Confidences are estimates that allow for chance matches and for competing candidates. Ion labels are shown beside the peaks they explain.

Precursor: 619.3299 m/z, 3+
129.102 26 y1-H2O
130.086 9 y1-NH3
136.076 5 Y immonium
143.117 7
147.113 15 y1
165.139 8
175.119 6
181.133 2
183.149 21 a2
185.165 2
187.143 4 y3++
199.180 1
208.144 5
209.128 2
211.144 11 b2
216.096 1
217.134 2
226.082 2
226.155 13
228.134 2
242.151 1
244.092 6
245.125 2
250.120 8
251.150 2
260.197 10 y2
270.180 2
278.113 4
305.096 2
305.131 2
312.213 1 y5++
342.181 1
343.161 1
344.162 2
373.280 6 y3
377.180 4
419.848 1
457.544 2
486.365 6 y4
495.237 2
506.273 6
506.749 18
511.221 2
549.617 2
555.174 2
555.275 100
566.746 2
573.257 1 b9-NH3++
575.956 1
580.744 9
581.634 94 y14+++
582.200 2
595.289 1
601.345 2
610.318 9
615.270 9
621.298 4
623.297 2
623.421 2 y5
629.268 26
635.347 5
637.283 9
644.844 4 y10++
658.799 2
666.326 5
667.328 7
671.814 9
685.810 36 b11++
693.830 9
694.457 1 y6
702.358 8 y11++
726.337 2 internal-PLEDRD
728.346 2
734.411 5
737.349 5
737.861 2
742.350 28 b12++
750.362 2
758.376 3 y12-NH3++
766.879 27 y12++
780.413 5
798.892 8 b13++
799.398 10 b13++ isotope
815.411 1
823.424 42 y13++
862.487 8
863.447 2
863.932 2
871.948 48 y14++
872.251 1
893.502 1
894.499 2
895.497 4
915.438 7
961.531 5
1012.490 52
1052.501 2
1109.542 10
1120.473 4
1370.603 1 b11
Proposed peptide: IPLEDRDYC[Carbamidomethyl]AHLLLK (very high, 99%)
Formula: C83H134N22O24S
Calculated monoisotopic mass: 1854.9662 Da
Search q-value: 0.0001
Residues whose order the peaks leave open: R6-C9

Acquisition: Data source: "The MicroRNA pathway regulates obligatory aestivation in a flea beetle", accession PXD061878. Taxonomy: Psylliodes chrysocephalus. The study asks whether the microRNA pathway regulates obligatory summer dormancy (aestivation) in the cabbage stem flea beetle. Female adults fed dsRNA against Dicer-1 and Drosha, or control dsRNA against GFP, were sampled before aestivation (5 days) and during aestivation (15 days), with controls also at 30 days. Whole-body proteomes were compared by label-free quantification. Sample conditions: material: whole body, adult females (pool of 4). Protein digestion was performed with trypsin. Instrument: Q Exactive (fragmentation by HCD).